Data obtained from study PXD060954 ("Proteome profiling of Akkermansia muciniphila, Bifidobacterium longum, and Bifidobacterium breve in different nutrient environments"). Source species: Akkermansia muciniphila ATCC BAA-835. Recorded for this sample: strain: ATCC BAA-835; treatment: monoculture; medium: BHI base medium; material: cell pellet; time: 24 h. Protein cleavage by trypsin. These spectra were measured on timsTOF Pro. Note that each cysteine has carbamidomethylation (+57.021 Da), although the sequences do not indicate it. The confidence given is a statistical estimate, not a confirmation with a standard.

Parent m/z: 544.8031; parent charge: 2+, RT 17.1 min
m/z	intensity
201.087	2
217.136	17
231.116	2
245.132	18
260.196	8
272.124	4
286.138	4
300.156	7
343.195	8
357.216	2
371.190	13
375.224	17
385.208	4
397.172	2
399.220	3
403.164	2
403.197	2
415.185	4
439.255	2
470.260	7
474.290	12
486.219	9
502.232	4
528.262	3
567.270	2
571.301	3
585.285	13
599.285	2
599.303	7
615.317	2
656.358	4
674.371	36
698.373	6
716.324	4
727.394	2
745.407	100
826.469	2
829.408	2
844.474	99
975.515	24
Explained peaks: int AE 201.087, a2+ 217.136, int MV 231.116, b2+ 245.132, y2+ 260.196, int AEA 272.124, int AVD 286.138, int VAE 300.156, y3-H2O+ 357.216, int VAEA 371.190, y3+ 375.224, int AVDL 399.220, y4+ 474.290, b6+ 615.317, y6-H2O+ 656.358, y6+ 674.371, y7-H2O+ 727.394, y7+ 745.407, y8-H2O+ 826.469, b8+ 829.408, y8+ 844.474, y9+ 975.515
Peptide call: IMVAEAVDLK
Match probability: 0.99
Next best: nothing close
Formula: C48H85N11O15S
Theoretical neutral mass: 1087.5947 Da
Error: -2.8 ppm
Matched intensity: 82%
Bonds covered: 7 of 9
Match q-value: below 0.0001
Order not fixed by the main ion series: E5-A6, L9-K10